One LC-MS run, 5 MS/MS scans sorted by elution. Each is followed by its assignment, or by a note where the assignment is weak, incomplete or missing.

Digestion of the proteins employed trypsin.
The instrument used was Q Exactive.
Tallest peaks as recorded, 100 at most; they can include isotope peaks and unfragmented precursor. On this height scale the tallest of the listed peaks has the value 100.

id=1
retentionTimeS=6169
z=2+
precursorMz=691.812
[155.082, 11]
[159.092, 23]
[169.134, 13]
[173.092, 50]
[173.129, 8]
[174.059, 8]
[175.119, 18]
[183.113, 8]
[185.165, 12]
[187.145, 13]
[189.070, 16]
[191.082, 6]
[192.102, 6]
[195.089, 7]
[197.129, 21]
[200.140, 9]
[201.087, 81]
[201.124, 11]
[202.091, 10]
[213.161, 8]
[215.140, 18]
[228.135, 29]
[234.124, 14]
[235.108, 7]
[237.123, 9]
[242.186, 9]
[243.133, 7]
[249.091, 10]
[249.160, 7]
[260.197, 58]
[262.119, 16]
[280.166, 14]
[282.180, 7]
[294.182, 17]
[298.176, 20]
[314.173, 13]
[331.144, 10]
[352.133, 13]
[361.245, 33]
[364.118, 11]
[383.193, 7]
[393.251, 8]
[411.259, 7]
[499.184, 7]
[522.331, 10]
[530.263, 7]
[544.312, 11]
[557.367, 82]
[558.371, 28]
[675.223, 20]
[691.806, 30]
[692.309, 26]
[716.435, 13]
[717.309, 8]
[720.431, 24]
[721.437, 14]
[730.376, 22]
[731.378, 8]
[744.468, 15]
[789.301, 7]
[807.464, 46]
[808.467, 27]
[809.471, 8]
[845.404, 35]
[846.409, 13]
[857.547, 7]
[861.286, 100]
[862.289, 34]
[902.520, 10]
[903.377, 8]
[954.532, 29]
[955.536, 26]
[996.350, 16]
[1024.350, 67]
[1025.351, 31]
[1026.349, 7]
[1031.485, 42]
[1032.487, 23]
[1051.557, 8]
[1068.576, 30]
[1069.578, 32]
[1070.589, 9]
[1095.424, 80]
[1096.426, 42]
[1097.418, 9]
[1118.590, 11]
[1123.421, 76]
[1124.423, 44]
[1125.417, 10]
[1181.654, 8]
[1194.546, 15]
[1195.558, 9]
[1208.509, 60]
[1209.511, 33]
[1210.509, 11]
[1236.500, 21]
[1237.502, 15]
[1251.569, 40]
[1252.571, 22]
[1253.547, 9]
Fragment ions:
y2+	260.197
y4+	522.331
y6+	730.376
y7+	845.404
y8+	1031.485
y9+	1194.546
y10+	1251.569
b2+	189.070
b3+	352.133
b7+	861.286
b8+	1024.350
b9+	1123.421
b10+	1236.500
y2-H2O+	242.186
a8+	996.350
a9+	1095.424
a10+	1208.509
precursor++	691.806
imm W	159.092
precursor++ isotope	692.309
y6+ isotope	731.378
y7+ isotope	846.409
b7+ isotope	862.289
b8+ isotope	1025.351
b8+ 2nd isotope	1026.349
y8+ isotope	1032.487
a9+ isotope	1096.426
b9+ isotope	1124.423
b9+ 2nd isotope	1125.417
y9+ isotope	1195.558
a10+ isotope	1209.511
a10+ 2nd isotope	1210.509
b10+ isotope	1237.502
y10+ isotope	1252.571
Peptide call: MGYWDADYVIK and a sodium ion in place of a proton (+21.982 Da), position not fixed by the fragments (0.90)
Observed mass: 1381.609 Da

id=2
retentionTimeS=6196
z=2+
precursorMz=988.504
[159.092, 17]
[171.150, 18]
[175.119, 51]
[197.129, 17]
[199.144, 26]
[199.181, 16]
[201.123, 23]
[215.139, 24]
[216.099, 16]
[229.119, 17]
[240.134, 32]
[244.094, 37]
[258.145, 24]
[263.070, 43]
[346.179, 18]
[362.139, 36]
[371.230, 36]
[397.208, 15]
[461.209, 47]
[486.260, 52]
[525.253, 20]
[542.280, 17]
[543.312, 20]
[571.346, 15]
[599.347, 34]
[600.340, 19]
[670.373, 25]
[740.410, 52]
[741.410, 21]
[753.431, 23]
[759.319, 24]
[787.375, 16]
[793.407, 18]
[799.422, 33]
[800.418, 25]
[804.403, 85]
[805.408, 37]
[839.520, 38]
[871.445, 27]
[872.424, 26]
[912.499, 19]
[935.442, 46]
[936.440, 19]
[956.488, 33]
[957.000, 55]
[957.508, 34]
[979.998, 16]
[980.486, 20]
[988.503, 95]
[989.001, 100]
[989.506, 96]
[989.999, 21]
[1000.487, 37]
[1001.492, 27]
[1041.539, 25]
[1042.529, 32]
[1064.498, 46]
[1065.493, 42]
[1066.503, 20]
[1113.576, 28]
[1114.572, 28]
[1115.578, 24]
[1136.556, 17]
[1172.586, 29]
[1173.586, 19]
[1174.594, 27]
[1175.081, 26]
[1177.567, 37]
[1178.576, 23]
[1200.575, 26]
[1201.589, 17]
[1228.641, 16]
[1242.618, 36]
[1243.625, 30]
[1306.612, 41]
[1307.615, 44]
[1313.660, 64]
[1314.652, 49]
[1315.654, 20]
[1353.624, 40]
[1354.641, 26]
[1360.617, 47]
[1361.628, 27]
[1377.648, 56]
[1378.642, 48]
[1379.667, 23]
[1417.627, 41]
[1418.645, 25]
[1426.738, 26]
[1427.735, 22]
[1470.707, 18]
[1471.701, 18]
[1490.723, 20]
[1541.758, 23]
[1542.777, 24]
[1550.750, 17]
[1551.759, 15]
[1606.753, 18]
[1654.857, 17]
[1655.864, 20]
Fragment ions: no assignments
Peptide call: no confident match
Observed mass: 1974.993 Da

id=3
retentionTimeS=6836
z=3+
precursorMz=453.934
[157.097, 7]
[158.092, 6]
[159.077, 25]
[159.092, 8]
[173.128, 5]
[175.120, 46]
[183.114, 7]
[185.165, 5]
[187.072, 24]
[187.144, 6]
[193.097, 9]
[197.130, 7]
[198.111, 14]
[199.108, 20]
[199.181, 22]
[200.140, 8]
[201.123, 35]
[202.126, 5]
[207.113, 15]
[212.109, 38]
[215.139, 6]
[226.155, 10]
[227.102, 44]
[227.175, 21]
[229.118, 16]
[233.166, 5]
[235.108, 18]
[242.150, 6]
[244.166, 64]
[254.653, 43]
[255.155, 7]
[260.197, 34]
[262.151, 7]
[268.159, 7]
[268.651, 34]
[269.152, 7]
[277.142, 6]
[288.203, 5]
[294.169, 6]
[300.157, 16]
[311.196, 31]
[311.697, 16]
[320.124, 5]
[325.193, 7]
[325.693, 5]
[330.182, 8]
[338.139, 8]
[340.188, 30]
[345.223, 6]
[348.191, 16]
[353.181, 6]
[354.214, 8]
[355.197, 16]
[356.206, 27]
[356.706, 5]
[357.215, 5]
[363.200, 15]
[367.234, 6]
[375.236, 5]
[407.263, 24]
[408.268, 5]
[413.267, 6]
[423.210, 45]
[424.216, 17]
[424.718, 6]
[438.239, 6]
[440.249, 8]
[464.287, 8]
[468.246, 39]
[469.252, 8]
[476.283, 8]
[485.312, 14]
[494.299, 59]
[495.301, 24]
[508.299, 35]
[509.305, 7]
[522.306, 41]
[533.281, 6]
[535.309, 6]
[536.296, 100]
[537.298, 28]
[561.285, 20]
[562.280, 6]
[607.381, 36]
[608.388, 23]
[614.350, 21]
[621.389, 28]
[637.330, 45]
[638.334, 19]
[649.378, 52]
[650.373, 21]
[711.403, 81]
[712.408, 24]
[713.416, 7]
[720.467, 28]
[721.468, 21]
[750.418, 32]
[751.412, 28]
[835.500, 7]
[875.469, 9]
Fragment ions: no assignments
Peptide call: no reliable match
Observed mass: 1358.780 Da

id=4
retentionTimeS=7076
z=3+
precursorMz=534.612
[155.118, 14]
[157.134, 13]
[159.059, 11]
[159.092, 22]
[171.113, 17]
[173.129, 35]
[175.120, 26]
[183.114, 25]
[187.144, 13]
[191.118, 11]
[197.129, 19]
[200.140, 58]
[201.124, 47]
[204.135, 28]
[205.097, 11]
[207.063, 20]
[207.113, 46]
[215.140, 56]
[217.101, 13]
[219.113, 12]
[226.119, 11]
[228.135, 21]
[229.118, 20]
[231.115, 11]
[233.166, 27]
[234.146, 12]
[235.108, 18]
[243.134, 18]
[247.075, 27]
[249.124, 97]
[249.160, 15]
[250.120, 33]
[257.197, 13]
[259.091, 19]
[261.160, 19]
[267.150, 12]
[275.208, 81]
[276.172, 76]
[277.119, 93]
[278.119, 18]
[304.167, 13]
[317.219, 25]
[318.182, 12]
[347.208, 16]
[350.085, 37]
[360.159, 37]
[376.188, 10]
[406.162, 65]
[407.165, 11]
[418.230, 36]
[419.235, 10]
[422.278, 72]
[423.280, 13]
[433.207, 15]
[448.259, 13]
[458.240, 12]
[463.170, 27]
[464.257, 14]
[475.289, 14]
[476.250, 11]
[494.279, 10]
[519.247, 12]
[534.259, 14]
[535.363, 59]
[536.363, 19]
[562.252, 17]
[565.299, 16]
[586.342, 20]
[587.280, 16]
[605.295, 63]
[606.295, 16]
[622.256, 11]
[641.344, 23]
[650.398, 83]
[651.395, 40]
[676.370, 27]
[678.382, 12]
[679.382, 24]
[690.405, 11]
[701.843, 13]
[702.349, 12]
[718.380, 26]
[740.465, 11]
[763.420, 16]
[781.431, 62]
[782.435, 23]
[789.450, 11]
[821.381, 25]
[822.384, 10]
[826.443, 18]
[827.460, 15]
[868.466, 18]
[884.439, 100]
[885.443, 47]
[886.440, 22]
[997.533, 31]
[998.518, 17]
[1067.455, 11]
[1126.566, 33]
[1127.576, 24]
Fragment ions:
y2+	275.208
y3+	422.278
y6+	781.431
y7+	884.439
y8+	997.533
y9+	1126.566
y11++	701.843
b2+	200.140
b3+	347.208
b4+	476.250
b5+	605.295
b6+	718.380
b7+	821.381
b9+	1067.455
y2-H2O+	257.197
y6-H2O+	763.420
b2-NH3+	183.114
b4-H2O+	458.240
b5-H2O+	587.280
a4+	448.259
int CMD	350.085
int MDL	360.159
int DLF	376.188
int FEE	406.162
int LCMD	463.170
int FEEL	519.247
int KFEE	534.259
int FEE isotope	407.165
y3+ isotope	423.280
b5+ isotope	606.295
y11++ isotope	702.349
y6+ isotope	782.435
b7+ isotope	822.384
y7+ isotope	885.443
y7+ 2nd isotope	886.440
y9+ isotope	1127.576
Peptide call: AKFEELCMDLFKK (0.99)
Formula: C73H116N16O20S2
Explained intensity: 41%
Observed mass: 1600.814 Da
Residues whose order the peaks leave open: A1-K2, M8-D9

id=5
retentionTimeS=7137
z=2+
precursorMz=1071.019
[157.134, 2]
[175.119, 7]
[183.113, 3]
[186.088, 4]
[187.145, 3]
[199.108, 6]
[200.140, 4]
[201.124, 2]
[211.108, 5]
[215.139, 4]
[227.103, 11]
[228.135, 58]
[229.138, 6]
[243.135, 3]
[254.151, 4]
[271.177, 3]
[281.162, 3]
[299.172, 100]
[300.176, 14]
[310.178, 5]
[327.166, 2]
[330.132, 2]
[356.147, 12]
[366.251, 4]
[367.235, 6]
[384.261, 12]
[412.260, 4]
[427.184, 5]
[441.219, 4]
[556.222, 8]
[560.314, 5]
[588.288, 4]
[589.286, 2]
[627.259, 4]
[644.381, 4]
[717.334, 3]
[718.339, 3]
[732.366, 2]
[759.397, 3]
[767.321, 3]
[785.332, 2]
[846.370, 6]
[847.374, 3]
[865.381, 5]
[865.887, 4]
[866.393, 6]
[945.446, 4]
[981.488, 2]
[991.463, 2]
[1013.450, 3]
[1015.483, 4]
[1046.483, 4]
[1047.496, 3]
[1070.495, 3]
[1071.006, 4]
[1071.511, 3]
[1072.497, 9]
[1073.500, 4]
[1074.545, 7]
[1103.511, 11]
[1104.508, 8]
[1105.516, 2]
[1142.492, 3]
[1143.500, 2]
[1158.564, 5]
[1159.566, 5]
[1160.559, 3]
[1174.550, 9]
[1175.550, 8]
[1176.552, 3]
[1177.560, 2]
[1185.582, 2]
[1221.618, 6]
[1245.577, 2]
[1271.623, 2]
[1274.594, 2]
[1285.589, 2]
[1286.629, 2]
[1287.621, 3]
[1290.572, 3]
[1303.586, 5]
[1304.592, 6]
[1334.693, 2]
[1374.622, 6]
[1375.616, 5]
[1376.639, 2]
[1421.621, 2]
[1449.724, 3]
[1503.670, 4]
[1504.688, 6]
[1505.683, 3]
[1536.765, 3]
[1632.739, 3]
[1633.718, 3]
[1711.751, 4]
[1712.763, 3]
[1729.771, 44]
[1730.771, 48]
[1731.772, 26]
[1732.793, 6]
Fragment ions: no assignments
Peptide call: none found
Observed mass: 2140.023 Da